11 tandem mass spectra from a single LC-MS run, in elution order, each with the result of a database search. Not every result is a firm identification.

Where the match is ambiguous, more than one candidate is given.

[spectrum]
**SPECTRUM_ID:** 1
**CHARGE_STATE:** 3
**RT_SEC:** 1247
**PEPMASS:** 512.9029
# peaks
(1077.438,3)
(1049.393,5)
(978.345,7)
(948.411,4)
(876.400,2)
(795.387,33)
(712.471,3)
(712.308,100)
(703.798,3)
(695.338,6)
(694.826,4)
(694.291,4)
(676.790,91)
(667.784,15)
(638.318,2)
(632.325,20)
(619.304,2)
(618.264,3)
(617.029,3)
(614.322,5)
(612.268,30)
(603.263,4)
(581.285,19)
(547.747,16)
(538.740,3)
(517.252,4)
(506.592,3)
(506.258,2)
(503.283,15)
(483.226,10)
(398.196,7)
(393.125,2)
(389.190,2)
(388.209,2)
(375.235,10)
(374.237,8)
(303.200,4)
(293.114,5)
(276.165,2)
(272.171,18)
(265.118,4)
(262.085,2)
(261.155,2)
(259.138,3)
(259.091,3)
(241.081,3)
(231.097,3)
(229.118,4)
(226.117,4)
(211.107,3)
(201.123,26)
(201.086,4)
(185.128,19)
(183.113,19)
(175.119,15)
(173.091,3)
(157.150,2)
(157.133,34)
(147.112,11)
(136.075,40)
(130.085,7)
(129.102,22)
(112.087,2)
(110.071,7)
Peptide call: LAEEESCREDVTR
Match probability: 99%
Molecular formula: C60H101N19O26S
Calculated mass: 1535.6886 Da
Precursor error: -1.1 ppm
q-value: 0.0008
Annotated peaks:
- 175.12: y1 +R
- 276.17: y2 +T
- 375.24: y3 +V
- 619.30: y5 +ED
- 388.21: y6++ +R
- 483.23: y8++ +SC
- 547.75: y9++ +E
- 612.27: y10++ +E
- 676.79: y11++ +E
- 712.31: y12++ +A
- 185.13: b2 +LA
- 259.14: y2-NH3
- 948.41: y8-NH3
- 538.74: y9-H2O++
- 603.26: y10-H2O++
- 667.78: y11-H2O++
- 703.80: y12-NH3++
- 157.13: a2
- 173.09: int. AE-CO
- 183.11: int. VT-H2O
- 201.09: int. AE
- 201.12: int. VT
- 231.10: int. EE-CO
- 241.08: int. EE-H2O
- 259.09: int. EE
- 112.09: imm. R-NH3

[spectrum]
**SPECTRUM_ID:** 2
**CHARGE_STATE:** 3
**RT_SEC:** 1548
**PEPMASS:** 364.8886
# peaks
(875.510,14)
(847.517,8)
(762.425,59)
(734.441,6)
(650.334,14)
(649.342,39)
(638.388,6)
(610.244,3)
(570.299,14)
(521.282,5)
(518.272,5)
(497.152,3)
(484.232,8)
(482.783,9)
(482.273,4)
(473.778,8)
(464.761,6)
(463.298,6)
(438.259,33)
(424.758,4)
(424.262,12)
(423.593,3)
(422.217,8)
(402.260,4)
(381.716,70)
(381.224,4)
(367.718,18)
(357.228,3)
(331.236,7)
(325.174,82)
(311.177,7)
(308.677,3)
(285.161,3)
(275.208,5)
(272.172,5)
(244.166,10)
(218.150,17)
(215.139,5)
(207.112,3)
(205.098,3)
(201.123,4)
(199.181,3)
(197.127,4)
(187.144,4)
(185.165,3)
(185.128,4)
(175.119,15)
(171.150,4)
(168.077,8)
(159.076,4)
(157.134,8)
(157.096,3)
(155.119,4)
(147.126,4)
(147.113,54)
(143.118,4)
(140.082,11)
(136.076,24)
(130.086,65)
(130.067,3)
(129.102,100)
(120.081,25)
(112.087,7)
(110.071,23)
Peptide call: QGPRVE[Dehydrated]ILAK
Match probability: 40%
Annotated peaks:
- 147.11: y1 +K
- 218.15: y2 +A
- 331.24: y3 +L
- 649.34: b6
- 325.17: b6++
- 762.43: b7 +I
- 381.72: b7++
- 875.51: b8 +L
- 438.26: b8++
- 473.78: b9++ +A
- 129.10: y1-H2O
- 130.09: y1-NH3
- 201.12: y2-NH3
- 168.08: b2-H2O
- 422.22: b4-NH3
- 521.28: b5-NH3
- 847.52: a8
- 157.13: int. LA-CO
- 185.13: int. LA
- 112.09: imm. R-NH3

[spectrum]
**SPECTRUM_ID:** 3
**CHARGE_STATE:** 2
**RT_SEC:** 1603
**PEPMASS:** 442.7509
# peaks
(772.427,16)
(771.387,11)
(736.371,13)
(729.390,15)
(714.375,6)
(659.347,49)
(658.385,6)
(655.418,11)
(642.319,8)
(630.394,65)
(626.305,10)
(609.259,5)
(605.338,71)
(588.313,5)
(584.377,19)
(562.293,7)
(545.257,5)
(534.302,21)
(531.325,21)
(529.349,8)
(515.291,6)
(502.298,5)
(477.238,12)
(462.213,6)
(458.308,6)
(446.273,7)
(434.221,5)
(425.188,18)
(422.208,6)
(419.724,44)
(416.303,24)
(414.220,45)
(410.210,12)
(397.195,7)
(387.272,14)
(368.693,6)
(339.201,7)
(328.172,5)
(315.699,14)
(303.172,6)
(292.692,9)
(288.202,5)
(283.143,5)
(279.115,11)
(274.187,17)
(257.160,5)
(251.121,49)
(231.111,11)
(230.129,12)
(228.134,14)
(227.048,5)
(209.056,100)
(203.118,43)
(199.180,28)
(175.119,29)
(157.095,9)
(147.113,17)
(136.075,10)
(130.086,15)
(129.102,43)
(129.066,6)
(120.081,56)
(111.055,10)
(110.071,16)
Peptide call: GVNVS[Dehydrated]ALSR
Match probability: 35%
Annotated peaks:
- 175.12: y1 +R
- 446.27: y4 +ALS
- 515.29: y5 +S[Dehydrated]
- 157.10: b2 +GV
- 422.21: b5-NH3
- 605.34: b7-H2O
- 129.10: a2

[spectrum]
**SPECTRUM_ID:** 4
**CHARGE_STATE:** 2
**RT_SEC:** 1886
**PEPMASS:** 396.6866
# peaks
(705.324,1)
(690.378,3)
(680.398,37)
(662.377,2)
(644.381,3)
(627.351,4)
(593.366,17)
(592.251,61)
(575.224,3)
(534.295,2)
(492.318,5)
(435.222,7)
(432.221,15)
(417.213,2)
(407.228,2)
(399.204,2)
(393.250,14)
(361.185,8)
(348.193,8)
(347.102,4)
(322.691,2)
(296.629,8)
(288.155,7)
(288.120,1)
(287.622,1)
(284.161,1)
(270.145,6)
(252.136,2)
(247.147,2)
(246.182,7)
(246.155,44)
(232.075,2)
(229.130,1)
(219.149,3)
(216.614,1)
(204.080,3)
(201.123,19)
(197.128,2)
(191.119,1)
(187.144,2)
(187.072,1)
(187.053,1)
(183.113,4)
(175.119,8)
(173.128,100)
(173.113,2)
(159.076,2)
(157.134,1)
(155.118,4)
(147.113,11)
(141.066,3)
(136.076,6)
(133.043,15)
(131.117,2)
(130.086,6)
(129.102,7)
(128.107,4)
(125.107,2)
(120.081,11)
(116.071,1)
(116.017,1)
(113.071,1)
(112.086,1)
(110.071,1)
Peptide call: SLC[Carbamidomethyl]ADAR
Match probability: 99%
Molecular formula: C30H53N11O12S
Calculated mass: 791.3596 Da
Precursor error: -1.2 ppm
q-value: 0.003
Annotated peaks:
- 175.12: y1 +R
- 246.16: y2 +A
- 361.19: y3 +D
- 432.22: y4 +A
- 216.61: y4++
- 592.25: y5 +C[Carbamidomethyl]
- 296.63: y5++
- 201.12: b2 +SL
- 229.13: y2-NH3
- 575.22: y5-NH3
- 287.62: y5-H2O++
- 288.12: y5-NH3++
- 183.11: b2-H2O
- 173.13: a2
- 159.08: int. AD-CO
- 187.07: int. AD
- 204.08: int. C[Carbamidomethyl]A-CO
- 232.08: int. C[Carbamidomethyl]A
- 347.10: int. C[Carbamidomethyl]AD
- 112.09: imm. R-NH3
- 133.04: imm. C(cam)

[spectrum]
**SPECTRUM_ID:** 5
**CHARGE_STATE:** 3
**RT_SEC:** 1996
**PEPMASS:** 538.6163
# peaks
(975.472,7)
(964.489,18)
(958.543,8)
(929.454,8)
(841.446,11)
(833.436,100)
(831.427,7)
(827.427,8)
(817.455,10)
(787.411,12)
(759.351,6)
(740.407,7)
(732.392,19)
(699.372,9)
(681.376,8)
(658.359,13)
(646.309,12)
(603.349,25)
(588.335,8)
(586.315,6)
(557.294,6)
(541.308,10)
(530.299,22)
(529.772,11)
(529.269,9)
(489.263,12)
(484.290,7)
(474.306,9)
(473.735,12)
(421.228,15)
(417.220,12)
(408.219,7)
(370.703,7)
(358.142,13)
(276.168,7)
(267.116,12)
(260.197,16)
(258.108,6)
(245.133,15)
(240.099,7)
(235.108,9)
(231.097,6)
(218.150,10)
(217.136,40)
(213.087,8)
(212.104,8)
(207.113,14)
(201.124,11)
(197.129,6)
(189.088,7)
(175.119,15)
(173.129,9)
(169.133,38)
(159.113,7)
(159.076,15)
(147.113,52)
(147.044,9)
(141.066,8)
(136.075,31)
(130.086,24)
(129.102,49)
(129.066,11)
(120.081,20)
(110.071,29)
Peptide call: no reliable match

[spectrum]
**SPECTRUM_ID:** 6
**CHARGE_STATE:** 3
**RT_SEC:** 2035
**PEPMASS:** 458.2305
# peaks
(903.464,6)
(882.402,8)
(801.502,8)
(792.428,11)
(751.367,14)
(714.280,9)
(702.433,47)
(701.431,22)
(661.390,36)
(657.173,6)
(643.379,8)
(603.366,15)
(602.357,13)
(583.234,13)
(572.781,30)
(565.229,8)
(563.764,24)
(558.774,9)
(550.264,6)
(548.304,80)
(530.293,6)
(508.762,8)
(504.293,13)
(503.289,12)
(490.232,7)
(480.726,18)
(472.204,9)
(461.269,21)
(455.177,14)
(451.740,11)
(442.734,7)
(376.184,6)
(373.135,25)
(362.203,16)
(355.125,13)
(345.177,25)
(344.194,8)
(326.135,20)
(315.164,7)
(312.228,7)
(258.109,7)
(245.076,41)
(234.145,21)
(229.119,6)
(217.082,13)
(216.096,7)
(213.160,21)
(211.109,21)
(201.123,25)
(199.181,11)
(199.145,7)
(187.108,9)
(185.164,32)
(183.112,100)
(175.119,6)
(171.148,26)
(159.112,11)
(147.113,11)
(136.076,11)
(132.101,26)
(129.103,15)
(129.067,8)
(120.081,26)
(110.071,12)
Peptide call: EVDE[Dehydrated]QMLAIQSK
Match probability: 45%
Next best: EVD[Dehydrated]EQMLAIQSK (confidence 35%)
The peaks do not settle the modification site.
Annotated peaks (first sequence):
- 147.11: y1 +K
- 234.15: y2 +S
- 362.20: y3 +Q
- 572.78: y10++
- 229.12: b2 +EV
- 455.18: b4 +DE[Dehydrated]
- 583.23: b5 +Q
- 714.28: b6 +M
- 129.10: y1-H2O
- 344.19: y3-H2O
- 345.18: y3-NH3
- 211.11: b2-H2O
- 326.14: b3-H2O
- 565.23: b5-H2O
- 201.12: a2
- 355.13: int. DE[Dehydrated]Q

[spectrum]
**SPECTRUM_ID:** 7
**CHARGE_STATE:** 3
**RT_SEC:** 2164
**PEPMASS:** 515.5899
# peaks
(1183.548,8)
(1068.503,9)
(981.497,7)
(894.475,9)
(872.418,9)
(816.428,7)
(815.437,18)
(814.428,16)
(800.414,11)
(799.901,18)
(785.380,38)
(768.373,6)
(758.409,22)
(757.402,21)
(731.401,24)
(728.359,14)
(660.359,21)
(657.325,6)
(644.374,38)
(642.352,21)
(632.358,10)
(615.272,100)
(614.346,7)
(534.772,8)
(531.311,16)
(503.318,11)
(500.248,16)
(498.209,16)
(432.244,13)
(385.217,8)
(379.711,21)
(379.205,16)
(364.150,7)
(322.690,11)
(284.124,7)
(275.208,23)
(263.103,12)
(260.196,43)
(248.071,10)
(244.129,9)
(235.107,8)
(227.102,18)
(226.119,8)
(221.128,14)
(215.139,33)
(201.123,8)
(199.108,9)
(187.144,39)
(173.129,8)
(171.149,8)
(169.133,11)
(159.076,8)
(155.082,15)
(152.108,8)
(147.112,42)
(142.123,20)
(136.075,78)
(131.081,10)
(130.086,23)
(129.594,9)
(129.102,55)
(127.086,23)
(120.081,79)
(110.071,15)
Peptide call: none found

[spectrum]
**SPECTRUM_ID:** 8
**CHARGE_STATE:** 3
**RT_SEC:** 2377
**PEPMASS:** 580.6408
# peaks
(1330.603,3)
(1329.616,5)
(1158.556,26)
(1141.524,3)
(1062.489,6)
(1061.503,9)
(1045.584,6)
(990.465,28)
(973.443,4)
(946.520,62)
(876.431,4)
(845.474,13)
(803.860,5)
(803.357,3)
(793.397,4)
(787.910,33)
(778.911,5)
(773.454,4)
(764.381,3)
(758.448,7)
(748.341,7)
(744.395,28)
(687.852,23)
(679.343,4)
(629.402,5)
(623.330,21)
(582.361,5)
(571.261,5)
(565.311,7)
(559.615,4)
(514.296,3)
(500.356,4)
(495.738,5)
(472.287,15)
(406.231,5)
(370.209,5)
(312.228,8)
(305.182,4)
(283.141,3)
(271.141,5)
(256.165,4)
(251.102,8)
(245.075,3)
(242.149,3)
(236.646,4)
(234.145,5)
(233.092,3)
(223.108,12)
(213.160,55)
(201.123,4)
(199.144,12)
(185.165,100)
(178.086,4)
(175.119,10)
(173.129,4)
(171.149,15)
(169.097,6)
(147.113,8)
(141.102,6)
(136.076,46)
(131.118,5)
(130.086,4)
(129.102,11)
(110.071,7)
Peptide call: VIVVGNPANT[Dehydrated]NC[Carbamidomethyl]LTASK
Match probability: 90%
Molecular formula: C74H126N22O24S
Calculated mass: 1738.9036 Da
Precursor error: -1.7 ppm
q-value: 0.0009
Annotated peaks:
- 147.11: y1 +K
- 234.15: y2 +S
- 305.18: y3 +A
- 406.23: y4 +T
- 679.34: y6 +C[Carbamidomethyl]L
- 876.43: y8 +T[Dehydrated]N
- 990.47: y9 +N
- 495.74: y9++
- 1061.50: y10 +A
- 1158.56: y11 +P
- 1329.62: y13 +GN
- 764.38: y15++ +VV
- 213.16: b2 +VI
- 312.23: b3 +V
- 582.36: b6 +VGN
- 129.10: y1-H2O
- 130.09: y1-NH3
- 973.44: y9-NH3
- 1141.52: y11-NH3
- 185.17: a2
- 256.17: int. VVG
- 271.14: int. VGN
- 283.14: int. NPA
- 370.21: int. VVGN

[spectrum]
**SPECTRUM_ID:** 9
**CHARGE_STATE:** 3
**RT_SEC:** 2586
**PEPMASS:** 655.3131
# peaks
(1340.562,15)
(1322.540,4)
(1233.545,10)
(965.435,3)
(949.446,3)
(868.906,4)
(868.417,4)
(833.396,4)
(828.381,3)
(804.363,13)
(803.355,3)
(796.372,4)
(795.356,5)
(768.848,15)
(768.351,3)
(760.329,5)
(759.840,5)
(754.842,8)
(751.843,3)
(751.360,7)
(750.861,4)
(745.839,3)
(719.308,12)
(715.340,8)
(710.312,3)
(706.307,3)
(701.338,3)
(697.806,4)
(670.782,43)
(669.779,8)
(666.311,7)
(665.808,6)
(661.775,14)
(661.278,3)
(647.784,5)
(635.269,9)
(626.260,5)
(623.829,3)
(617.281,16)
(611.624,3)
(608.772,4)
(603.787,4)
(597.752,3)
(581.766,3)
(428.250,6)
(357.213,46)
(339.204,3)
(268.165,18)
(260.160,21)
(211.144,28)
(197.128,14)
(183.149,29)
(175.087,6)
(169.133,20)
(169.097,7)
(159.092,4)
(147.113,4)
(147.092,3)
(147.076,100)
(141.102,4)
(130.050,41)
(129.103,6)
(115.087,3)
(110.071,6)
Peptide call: W[Oxidation]QNVHFHC[Carbamidomethyl]SGAPVAPLQ
Match probability: 40%
Next best: WQNVH[Oxidation]FHC[Carbamidomethyl]SGAPVAPLQ (confidence 15%); WQNVHFH[Oxidation]C[Carbamidomethyl]SGAPVAPLQ (confidence 10%)
The peaks do not settle the modification site.
Annotated peaks (first sequence):
- 147.08: y1 +Q
- 260.16: y2 +L
- 357.21: y3 +P
- 428.25: y4 +A
- 828.38: b6
- 965.44: b7 +H
- 635.27: b10++ +C[Carbamidomethyl]SG
- 1340.56: b11 +A
- 670.78: b11++
- 719.31: b12++ +P
- 768.85: b13++ +V
- 804.36: b14++ +A
- 130.05: y1-NH3
- 339.20: y3-H2O
- 597.75: b9-H2O++
- 626.26: b10-H2O++
- 1322.54: b11-H2O
- 661.78: b11-H2O++
- 759.84: b13-H2O++
- 760.33: b13-NH3++
- 795.36: b14-H2O++
- 175.09: a1
- 141.10: int. AP-CO
- 169.10: int. AP
- 169.13: int. PV-CO
- 183.15: int. PL-CO
- 197.13: int. PV
- 211.14: int. PL
- 268.17: int. APV
- 110.07: imm. H
- 159.09: imm. W

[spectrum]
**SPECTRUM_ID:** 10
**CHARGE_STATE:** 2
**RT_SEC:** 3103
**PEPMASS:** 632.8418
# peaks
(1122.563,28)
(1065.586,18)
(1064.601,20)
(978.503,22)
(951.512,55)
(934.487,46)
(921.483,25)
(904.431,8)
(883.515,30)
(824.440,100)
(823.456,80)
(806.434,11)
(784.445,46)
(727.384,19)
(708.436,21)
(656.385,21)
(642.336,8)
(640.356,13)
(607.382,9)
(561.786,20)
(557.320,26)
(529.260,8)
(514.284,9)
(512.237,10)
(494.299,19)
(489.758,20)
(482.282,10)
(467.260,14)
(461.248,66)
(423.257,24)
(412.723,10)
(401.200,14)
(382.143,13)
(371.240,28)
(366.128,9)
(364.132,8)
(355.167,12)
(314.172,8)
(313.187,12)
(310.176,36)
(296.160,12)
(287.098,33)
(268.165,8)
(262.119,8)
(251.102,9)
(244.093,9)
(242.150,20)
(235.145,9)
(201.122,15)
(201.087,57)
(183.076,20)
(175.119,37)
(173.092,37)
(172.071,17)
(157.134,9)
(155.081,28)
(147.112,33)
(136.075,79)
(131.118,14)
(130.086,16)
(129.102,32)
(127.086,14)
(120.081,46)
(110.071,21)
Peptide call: Q[Deamidated]ALQDTLALYK
Match probability: 99%
Molecular formula: C57H93N13O19
Calculated mass: 1263.6711 Da
Precursor error: -1.6 ppm
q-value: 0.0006
Annotated peaks:
- 147.11: y1 +K
- 310.18: y2 +Y
- 423.26: y3 +L
- 494.30: y4 +A
- 607.38: y5 +L
- 708.44: y6 +T
- 823.46: y7 +D
- 951.51: y8 +Q
- 1064.60: y9 +L
- 201.09: b2 +Q[Deamidated]A
- 314.17: b3 +L
- 129.10: y1-H2O
- 130.09: y1-NH3
- 806.43: y7-NH3
- 934.49: y8-NH3
- 467.26: y8-H2O++
- 183.08: b2-H2O
- 296.16: b3-H2O
- 173.09: a2
- 313.19: int. ALQ
- 401.20: int. DTLA
- 136.08: imm. Y

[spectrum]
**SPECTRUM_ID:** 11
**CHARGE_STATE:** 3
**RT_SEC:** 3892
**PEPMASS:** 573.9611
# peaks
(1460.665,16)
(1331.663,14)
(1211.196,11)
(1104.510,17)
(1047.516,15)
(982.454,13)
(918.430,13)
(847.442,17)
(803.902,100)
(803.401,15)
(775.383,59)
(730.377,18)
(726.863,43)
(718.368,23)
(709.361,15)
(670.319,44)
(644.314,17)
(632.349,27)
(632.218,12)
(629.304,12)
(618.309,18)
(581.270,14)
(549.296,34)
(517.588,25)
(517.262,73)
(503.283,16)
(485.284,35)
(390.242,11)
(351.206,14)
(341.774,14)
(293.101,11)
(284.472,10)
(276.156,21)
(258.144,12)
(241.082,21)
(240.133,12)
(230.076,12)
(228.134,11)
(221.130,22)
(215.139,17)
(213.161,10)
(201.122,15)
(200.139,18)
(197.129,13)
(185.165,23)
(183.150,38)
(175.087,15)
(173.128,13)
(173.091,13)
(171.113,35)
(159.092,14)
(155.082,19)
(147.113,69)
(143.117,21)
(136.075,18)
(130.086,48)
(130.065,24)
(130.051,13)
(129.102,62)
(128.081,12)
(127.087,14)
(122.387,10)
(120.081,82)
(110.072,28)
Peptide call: LGPLTRDFW[Oxidation]DNLEK
Match probability: 65%
Annotated peaks:
- 147.11: y1 +K
- 276.16: y2 +E
- 503.28: y4 +NL
- 618.31: y5 +D
- 670.32: y10++
- 726.86: y11++ +L
- 775.38: y12++ +P
- 517.26: y12+++
- 803.90: y13++ +G
- 171.11: b2 +LG
- 129.10: y1-H2O
- 130.09: y1-NH3
- 258.14: y2-H2O
- 143.12: a2
- 120.08: imm. F
- 159.09: imm. W

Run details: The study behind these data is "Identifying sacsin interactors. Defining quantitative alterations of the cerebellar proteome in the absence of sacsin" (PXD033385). Species listed for the study: Homo sapiens and Mus musculus. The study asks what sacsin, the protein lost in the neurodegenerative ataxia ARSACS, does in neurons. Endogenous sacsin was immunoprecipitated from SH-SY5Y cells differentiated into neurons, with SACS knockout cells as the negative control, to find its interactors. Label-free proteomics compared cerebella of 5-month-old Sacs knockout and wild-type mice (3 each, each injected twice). The protease used was trypsin. Fragmentation | HCD.